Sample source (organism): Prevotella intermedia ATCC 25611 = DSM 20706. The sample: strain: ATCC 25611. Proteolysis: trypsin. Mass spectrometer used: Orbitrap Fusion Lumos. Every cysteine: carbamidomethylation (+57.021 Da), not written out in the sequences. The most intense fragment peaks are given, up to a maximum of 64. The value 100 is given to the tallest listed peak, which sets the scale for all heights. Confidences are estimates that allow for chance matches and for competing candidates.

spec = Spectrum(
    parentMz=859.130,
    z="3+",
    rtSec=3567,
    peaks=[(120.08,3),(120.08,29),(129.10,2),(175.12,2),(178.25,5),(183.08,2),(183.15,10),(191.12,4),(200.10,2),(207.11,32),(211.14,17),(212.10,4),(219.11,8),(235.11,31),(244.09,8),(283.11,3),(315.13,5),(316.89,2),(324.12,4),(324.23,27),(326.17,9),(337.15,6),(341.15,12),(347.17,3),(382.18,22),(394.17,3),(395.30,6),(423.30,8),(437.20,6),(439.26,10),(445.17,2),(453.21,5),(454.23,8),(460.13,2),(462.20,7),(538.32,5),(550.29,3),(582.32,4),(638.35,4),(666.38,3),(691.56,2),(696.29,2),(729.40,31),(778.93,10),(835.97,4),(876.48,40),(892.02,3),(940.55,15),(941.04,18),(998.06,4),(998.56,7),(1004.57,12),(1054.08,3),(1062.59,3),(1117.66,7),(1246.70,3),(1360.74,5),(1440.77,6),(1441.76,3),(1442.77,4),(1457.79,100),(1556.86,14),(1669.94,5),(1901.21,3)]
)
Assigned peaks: {"y1": 175.12, "y7": 876.48, "y8": 1004.57, "y9": 1117.66, "y10": 1246.70, "y11": 1360.74, "y12": 1457.79, "y12²⁺": 729.40, "y13": 1556.86, "y13²⁺": 778.93, "y14": 1669.94, "y15²⁺": 892.02, "y16²⁺": 940.55, "y17²⁺": 998.06, "b2": 235.11, "b3": 382.18, "b4": 453.21, "b6": 696.29, "y12-NH3": 1440.77, "a2": 207.11, "internal PL-CO": 183.15, "internal FA-CO": 191.12, "internal AQ": 200.10, "internal PL": 211.14, "internal PN": 212.10, "internal FA": 219.11, "internal QD": 244.09, "internal AQD": 315.13, "internal PLL": 324.23, "internal DPL": 326.17, "internal QDP": 341.15, "internal FAQ": 347.17, "internal PLLV": 423.30, "internal DPLL": 439.26, "internal QDPL": 454.23, "internal FAQD": 462.20, "internal PNELK": 582.32, "imm(F)": 120.08, "y16²⁺ M+1": 941.04, "y17²⁺ M+1": 998.56}
Sequence: SFFAQDPLLVPNELKPLCALFR
Match confidence: firm
PTMs: only the fixed ones
Molecular formula: C121H187N29O31S
Backbone bonds with an ion: 15 of 21
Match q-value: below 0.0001
Precursor neutral mass: 2574.368 Da
Order not shown by the fragments: S1-F2, P16-F21